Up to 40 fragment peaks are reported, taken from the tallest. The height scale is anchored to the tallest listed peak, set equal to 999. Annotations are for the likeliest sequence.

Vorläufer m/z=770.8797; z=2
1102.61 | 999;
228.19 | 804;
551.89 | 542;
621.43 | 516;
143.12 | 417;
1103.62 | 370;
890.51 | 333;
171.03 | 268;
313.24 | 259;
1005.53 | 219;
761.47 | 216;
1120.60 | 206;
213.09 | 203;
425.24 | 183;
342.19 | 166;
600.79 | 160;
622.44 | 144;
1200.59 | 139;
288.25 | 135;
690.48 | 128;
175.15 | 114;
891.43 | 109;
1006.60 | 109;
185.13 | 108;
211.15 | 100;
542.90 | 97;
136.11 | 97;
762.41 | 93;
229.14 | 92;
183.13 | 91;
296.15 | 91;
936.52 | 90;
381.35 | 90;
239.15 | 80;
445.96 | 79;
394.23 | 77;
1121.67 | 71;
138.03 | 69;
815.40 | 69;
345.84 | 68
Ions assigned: 175.15 -> y1 +R, 288.25 -> y2 +L, 425.24 -> y3 +H, 621.43 -> y5 +PV, 1200.59 -> y10, 600.79 -> y10^2+, 171.03 -> b2 +GL, 228.19 -> b3 +G, 690.48 -> y6-H3PO4, 761.47 -> y7-H3PO4, 381.35 -> y7-H3PO4^2+, 890.51 -> y8-H3PO4, 445.96 -> y8-H3PO4^2+, 1005.53 -> y9-H3PO4, 1102.61 -> y10-H3PO4, 551.89 -> y10-H3PO4^2+, 211.15 -> b3-NH3, 143.12 -> a2, 313.24 -> a4, 622.44 -> y5 M+1, 762.41 -> y7-H3PO4 M+1, 891.43 -> y8-H3PO4 M+1, 1006.60 -> y9-H3PO4 M+1
Match: GLGLPDEAS(ph)PVHLR (confident)
Modified residues: phosphorylation on S9
Error: +0.1 ppm
Matched intensity: 75%
From protein: Phospholipid phosphatase-related protein type 3 (Plppr3, Q7TPB0)
Location: 418-431
Neutral mass: 1539.745 Da

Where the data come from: Organism: Mus musculus. Spectrometer: Orbitrap Fusion Lumos. Fragment m/z values are accurate only to about 0.5.